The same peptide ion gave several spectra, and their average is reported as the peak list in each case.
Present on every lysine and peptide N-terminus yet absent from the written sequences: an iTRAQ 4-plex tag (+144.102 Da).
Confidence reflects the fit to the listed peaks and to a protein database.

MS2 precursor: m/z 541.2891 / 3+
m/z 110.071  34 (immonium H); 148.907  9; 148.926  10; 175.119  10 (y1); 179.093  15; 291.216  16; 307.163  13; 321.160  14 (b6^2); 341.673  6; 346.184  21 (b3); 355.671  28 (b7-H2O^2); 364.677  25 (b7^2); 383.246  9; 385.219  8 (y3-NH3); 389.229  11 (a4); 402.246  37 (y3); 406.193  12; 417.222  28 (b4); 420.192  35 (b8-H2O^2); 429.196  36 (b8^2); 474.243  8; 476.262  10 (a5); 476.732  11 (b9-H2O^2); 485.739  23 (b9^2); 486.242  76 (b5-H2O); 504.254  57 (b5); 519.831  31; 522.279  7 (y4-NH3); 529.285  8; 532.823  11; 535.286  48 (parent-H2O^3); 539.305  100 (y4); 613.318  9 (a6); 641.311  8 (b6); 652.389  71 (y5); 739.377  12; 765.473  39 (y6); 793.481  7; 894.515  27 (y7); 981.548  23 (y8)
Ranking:
- SGGASHSELIHNLR | secure
Modified residues: only the fixed ones
Molecular formula: C65[13C]3H112N23[15N]O22
Matched intensity: 83%
Bond coverage: 10 of 13
Order taken from the database: S1-G3, N12-L13

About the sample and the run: organism=Plasmodium falciparum. Ion dissociation was performed by HCD.